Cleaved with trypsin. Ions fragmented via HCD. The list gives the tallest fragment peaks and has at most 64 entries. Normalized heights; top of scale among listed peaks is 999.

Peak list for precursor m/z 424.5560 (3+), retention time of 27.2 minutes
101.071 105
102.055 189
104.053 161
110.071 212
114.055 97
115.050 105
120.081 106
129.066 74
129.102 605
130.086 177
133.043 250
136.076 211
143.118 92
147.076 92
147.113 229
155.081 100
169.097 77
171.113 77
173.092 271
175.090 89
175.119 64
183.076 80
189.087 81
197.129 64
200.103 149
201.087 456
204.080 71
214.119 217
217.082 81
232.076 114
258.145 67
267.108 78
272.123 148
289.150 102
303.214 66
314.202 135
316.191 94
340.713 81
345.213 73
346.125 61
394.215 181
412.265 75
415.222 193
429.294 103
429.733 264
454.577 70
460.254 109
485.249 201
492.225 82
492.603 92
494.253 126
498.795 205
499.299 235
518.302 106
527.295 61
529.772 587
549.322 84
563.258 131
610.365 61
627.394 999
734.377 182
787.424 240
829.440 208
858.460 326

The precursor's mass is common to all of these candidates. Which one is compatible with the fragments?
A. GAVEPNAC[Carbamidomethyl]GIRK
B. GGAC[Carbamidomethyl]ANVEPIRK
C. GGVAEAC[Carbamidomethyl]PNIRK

C, that is, GGVAEAC[Carbamidomethyl]PNIRK.

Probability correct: 0.99
Fragment ions:
- 627.39: y5
- 129.10: y1-H2O
- 529.77: y9^2
- 858.46: y7
- 429.73: y7^2
- 133.04: imm C(cam)
- 787.42: y6
- 147.11: y1
- 214.12: b3
- 485.25: y8-H2O^2
- 102.06: imm E
- 394.22: y6^2
- 130.09: y1-NH3
- 272.12: int AEA
- 314.20: y5^2
- 494.25: y8^2
- 115.05: b2
- 303.21: y2
- 610.37: y5-NH3